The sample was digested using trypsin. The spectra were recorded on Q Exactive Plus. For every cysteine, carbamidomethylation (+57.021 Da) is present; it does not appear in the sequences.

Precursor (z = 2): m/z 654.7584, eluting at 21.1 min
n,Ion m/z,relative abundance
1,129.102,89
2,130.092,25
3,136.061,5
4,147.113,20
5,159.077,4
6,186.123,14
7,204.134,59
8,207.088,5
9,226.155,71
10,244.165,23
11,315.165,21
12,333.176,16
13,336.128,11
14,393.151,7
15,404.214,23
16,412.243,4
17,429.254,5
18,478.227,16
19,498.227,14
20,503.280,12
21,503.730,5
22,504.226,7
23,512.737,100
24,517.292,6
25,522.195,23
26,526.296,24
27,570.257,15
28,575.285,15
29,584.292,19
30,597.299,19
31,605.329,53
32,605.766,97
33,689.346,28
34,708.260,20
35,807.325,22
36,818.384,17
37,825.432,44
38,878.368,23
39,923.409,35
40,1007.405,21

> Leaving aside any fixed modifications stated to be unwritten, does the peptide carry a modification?
Yes, modified as follows: phosphorylation on S3.

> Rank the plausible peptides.
ADS[+79.9663]HEGEVAEGK 99%

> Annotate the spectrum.
147.113 = y1 | 204.134 = y2 | 333.176 = y3 | 404.214 = y4 | 503.280 = y5 | 689.346 = y7 | 818.384 = y8 | 478.227 = y9^2 | 129.102 = y1-18 | 186.123 = y2-18 | 315.165 = y3-18 | 512.737 = y10-98^2 | 570.257 = y11-98^2 | 393.151 = b4-98 | 522.195 = b5-98 | 708.260 = b7-98 | 807.325 = b8-98 | 878.368 = b9-98 | 1007.405 = b10-98 | 159.077 = a2 | 605.766 = parent-98^2

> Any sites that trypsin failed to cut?
There are none.

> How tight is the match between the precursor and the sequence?
Against the calculated m/z of 654.7588, the error is -0.6 ppm.

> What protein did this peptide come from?
Docking protein 1 (DOK1, Q99704), residues 267 to 278.

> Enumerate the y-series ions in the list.
y1, y2, y3, y4, y5, y7, y8 and y9.